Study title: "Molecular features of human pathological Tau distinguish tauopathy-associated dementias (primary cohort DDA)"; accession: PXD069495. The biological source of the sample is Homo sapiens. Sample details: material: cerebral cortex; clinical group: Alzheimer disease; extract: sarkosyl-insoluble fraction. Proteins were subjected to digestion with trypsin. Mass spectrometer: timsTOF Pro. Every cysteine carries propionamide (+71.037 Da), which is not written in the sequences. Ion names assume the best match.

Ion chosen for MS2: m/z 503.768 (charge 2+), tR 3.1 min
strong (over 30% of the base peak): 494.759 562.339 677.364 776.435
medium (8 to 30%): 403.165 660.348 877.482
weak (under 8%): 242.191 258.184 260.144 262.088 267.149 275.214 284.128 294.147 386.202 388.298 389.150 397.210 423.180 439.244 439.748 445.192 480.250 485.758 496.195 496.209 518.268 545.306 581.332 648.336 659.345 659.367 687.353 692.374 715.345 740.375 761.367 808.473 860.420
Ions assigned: y2-NH3 258.18 | internal-VDC 389.15 | internal-DCL 403.17 | y7²⁺ 439.24 | y7²⁺+i 439.75 | b4 445.19 | p-H2O²⁺ 494.76 | y4 562.34 | y5 677.36 | y6 776.44 | b7 860.42 | y7 877.48
Putative peptide: ETVDCLKK
Confidence: very high, 99%
Other possibilities: none in contention
Modifications: only the fixed ones
Calculated monoisotopic mass: 1005.5165 Da
Explained intensity: 65%
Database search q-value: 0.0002
Residues whose order the peaks leave open: C5-K7